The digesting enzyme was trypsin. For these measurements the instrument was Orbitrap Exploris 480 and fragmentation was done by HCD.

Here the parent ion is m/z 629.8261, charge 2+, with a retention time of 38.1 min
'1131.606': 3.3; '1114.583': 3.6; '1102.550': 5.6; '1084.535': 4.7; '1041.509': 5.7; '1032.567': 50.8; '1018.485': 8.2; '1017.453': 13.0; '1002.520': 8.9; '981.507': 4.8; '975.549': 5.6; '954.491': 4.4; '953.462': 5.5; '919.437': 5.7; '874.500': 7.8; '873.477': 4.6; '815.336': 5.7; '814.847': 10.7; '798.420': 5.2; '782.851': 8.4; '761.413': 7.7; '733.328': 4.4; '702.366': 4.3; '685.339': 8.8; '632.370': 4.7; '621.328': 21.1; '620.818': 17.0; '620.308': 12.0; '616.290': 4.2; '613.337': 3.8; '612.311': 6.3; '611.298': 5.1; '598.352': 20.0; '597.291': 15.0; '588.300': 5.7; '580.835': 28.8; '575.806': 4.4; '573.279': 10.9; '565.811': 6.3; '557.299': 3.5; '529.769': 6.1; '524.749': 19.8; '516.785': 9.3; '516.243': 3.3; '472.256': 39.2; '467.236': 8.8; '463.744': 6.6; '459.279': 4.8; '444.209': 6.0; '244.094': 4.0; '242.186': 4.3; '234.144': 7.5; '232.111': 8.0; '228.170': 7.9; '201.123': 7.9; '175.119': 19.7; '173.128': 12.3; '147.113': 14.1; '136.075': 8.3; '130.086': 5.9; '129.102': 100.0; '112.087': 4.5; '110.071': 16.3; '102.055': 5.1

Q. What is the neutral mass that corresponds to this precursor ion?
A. 1257.638 Da, where the mass equals 2 times (m/z − 1.00728).

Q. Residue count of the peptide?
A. 11 residues long.

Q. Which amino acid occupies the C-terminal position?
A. R (arginine).

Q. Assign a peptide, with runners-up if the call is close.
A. SLDQINEAGRR
How sure: confident, 99%

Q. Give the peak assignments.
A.
  102.055 imm. E
  112.087 imm. R-17
  173.128 a2
  175.119 y1
  201.123 b2
  444.209 b4
  459.279 y4
  463.744 y8-17^2+
  472.256 y8^2+
  529.769 y9^2+
  557.299 b5
  620.818 precursor-18^2+
  685.339 y6-17
  702.366 y6
  798.420 y7-17
  1041.509 y9-17
  1084.535 b10

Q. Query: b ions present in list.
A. b2, b4, b5 and b10.

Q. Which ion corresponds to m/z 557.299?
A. The ion at m/z 557.299 is b5, corresponding to the first 5 residues (SLDQI), charge 1+.

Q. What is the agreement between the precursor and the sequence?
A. theoretical_mz=629.8286; error=-3.9 ppm.